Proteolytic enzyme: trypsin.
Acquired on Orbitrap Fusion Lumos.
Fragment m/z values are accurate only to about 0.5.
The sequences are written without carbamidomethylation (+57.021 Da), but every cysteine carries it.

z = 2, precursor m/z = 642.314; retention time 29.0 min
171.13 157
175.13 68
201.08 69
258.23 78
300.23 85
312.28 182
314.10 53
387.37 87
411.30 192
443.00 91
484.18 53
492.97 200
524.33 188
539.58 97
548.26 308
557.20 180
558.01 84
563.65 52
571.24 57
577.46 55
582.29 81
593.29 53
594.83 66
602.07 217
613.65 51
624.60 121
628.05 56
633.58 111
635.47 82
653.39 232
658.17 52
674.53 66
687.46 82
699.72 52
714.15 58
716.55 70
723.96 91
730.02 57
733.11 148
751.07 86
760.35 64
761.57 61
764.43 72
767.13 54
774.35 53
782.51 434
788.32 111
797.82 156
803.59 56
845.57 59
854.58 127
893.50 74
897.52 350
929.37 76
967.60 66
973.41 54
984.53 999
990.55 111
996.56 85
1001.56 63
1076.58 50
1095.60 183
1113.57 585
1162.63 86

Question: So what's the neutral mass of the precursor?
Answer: 1282.613 Da [(m/z − 1.00728) × 2].

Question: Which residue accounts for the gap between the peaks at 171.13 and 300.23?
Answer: Measured gap 129.10 versus residue mass 129.04: a match to glutamate (E).

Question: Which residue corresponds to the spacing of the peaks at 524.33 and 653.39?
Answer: Subtraction gives 129.06, which matches the residue mass of glutamate (E) (129.04).

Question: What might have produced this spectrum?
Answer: GLESDEEIVHR [confident]

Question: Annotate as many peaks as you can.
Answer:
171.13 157 b2+
175.13 68 y1+
201.08 69 none
258.23 78 none
300.23 85 b3+
312.28 182 y2+
314.10 53 none
387.37 87 b4+
411.30 192 y3+
443.00 91 none
484.18 53 b5-H2O+
492.97 200 y8++
524.33 188 y4+
539.58 97 none
548.26 308 y9-H2O++
557.20 180 none
558.01 84 none
563.65 52 none
571.24 57 none
577.46 55 none
582.29 81 none
593.29 53 none
594.83 66 none
602.07 217 none
613.65 51 none
624.60 121 none
628.05 56 none
633.58 111 parent-H2O++
635.47 82 y5-H2O+
653.39 232 y5+
658.17 52 none
674.53 66 none
687.46 82 none
699.72 52 none
714.15 58 none
716.55 70 none
723.96 91 none
730.02 57 none
733.11 148 none
751.07 86 none
760.35 64 b7+
761.57 61 none
764.43 72 y6-H2O+
767.13 54 none
774.35 53 none
782.51 434 y6+
788.32 111 none
797.82 156 none
803.59 56 none
845.57 59 none
854.58 127 none
893.50 74 none
897.52 350 y7+
929.37 76 none
967.60 66 none
973.41 54 none
984.53 999 y8+
990.55 111 none
996.56 85 none
1001.56 63 none
1076.58 50 none
1095.60 183 y9-H2O+
1113.57 585 y9+
1162.63 86 none

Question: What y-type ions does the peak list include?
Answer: y1, y2, y3, y4, y5, y6, y7, y8 and y9.

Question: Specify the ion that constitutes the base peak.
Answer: mz=984.53; ion=y8+; description=the last 8 residues (SDEEIVHR), charge 1+

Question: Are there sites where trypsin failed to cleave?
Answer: No.

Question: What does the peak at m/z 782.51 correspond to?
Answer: That's y6+ at m/z 782.51, in other words the last 6 residues (EEIVHR), charge 1+.